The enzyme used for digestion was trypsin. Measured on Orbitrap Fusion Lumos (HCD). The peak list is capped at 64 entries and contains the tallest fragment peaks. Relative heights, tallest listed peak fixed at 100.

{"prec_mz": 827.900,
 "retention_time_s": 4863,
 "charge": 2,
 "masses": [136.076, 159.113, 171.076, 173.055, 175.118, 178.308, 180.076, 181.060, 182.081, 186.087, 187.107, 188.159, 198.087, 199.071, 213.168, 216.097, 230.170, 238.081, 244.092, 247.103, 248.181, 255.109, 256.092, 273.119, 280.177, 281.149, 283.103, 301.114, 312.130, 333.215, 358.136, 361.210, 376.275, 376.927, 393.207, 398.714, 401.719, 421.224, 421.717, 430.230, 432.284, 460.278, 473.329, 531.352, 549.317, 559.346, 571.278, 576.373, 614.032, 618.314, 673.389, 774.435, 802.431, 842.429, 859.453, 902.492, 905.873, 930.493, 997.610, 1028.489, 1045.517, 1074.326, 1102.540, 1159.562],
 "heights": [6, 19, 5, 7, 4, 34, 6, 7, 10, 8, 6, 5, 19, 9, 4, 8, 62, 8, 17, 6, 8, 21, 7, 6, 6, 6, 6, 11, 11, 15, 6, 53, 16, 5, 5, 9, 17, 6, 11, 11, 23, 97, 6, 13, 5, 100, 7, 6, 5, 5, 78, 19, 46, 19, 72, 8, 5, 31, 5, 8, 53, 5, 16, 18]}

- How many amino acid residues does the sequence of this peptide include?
  Residues: 14.

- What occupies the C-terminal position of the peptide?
  The residue is tyrosine (Y).

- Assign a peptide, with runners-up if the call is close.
  (tmt)-MVVNEGADGGQSVY - very strong, 99%

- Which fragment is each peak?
  - imm(Y), 136.08
- int SV-CO, 159.11
- int DG, 173.06
- y(1), 182.08
- int GQ, 186.09
- int SV, 187.11
- int QS-H2O, 198.09
- int QS, 216.10
- tag ion, 230.17
- int NE, 244.09
- int GQS-H2O, 255.11
- int GQS, 273.12
- y(2), 281.15
- int NEG-H2O, 283.10
- int NEG, 301.11
- a(1), 333.22
- int DGGQ, 358.14
- b(1), 361.21
- a(2), 432.28
- b(2), 460.28
- a(3), 531.35
- b(3), 559.35
- b(4), 673.39
- a(5), 774.44
- b(5), 802.43
- b(6)-NH3, 842.43
- b(6), 859.45
- a(7), 902.49
- b(7), 930.49
- b(8)-NH3, 1028.49
- b(8), 1045.52
- b(9), 1102.54
- b(10), 1159.56

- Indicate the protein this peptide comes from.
  Adenosine 5'-monophosphoramidase HINT1 (Hint1, P70349), residues 96 to 109.

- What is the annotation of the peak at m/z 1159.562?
  For m/z 1159.562, the assignment is b(10): the first 10 residues (MVVNEGADGG), charge 1+.

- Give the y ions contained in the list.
  y1 and y2.

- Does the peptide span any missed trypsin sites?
  Missed cleavages: none.